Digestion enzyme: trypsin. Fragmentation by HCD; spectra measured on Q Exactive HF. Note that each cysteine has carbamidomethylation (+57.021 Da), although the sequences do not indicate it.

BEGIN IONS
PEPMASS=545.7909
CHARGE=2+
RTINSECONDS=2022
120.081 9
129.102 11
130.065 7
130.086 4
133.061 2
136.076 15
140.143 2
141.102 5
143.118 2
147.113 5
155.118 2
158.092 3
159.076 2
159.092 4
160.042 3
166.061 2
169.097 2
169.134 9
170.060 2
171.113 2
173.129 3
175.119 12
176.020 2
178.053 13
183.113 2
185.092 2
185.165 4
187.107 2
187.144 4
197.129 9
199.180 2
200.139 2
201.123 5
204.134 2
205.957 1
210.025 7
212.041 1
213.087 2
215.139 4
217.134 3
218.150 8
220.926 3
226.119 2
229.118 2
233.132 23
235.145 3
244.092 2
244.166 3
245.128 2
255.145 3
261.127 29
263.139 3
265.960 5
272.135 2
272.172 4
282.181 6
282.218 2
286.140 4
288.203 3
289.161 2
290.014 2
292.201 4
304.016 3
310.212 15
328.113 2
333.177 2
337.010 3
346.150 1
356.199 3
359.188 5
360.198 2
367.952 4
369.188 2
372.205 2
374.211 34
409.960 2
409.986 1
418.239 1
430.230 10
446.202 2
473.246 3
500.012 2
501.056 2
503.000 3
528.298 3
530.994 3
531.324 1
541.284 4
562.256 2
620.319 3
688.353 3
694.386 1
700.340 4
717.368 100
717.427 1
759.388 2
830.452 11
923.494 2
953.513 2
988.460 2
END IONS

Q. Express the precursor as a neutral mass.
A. In daltons, 1089.567, from (m/z − 1.00728) × 2.

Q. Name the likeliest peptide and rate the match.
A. {"M(+15.99)LIPFSNPR": 0.99}

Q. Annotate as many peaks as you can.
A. imm. F 120.081; y1-NH3 158.092; y1 175.119; b2-CH4SO 197.129; int(PF-CO) 217.134; a2 233.132; int(PF) 245.128; y2-NH3 255.145; b2 261.127; y2 272.172; b3-CH4SO 310.212; b3-H2O 356.199; y6^2+ 359.188; y3-NH3 369.188; b3 374.211; int(PFSN) 446.202; y4 473.246; y5 620.319; y6-NH3 700.340; y6 717.368; y7 830.452